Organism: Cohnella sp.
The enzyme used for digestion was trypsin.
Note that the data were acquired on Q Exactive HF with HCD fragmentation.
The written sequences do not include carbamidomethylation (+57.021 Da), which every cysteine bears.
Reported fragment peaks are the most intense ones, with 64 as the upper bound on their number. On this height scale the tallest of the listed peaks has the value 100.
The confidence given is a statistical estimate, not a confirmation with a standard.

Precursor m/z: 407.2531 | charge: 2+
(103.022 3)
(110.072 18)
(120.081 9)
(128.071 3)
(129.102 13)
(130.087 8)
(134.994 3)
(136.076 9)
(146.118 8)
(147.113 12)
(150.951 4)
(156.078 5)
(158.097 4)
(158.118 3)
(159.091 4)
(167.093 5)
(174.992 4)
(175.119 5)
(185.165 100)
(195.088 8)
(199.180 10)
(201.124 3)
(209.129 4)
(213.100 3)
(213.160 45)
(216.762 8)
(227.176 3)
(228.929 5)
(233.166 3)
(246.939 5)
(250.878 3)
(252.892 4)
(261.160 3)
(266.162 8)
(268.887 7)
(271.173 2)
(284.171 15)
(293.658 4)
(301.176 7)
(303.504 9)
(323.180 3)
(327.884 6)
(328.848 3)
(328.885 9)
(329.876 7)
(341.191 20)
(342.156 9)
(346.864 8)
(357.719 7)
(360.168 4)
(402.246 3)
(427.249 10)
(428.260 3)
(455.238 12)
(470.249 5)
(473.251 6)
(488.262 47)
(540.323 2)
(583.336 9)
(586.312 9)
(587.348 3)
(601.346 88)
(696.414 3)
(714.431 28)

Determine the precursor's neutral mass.
Result 812.492 Da; calc: (m/z − 1.00728) × 2.

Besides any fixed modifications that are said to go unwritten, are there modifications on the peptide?
No, none to report.

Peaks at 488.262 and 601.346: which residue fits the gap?
The residue mass of leucine or isoleucine (L/I) is 113.084, which matches the gap of 113.084.

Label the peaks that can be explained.
185.165 is a_2, 601.346 is y_5, 488.262 is y_4, 213.160 is b_2, 714.431 is y_6, 341.191 is y_3, 110.072 is imm(H), 284.171 is y_2, 129.102 is y_1-H2O, 455.238 is int. IFGH, 147.113 is y_1, 199.180 is int. LI-CO, 120.081 is imm(F), 342.156 is int. FGH, 266.162 is y_2-H2O, 130.087 is y_1-NH3, 195.088 is int. GH, 301.176 is y_5++, 357.719 is y_6++, 470.249 is y_4-H2O, 167.093 is int. GH-CO, 233.166 is int. IF-CO, 227.176 is int. LI, 261.160 is int. IF, 323.180 is y_3-H2O

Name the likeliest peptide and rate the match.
{"VLIFGHK": "almost certain"}

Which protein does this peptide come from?
Probable manganese-dependent inorganic pyrophosphatase (ppaC, A0A3D9ITP5, Cohnella phaseoli), residues 4 to 10 (shared; other genes: 1).

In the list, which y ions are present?
y1, y2, y3, y4, y5 and y6.